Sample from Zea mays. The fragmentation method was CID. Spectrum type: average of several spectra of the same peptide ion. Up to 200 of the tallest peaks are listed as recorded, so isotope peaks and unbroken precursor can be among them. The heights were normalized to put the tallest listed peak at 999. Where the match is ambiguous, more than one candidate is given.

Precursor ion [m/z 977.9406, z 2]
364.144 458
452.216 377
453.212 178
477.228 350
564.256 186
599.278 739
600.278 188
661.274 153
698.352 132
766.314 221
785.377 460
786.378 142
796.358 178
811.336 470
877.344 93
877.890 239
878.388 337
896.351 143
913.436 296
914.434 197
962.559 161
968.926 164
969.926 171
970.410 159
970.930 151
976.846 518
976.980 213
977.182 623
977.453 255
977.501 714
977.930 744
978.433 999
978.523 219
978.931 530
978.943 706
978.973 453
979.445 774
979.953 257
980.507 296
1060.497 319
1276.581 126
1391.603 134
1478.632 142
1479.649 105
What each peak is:
y4: 452.216
y5: 599.278
y6: 698.352
y7: 785.377
y8: 913.436
y9: 1060.497
y11: 1276.581
y12: 1391.603
y13: 1478.632
y14^2: 796.358
y15^2: 877.890
b3: 364.144
b4: 477.228
b5: 564.256
b7: 766.314
b6-H2O: 661.274
b8-H2O: 877.344
precursor-H2O^2: 968.926
precursor^2: 977.930
y4+i: 453.212
y5+i: 600.278
y7+i: 786.378
y15^2+i: 878.388
y8+i: 914.434
precursor^2+i: 978.433
precursor^2+2i: 978.931
precursor^2+2i: 978.943
precursor^2+3i: 979.445
y13+i: 1479.649
Suggested sequence: EAYLSDSEFQSVFGM(+15.99)TK (99%)
Explained intensity: 67%
Order taken from the database: E1-A2, G14-K17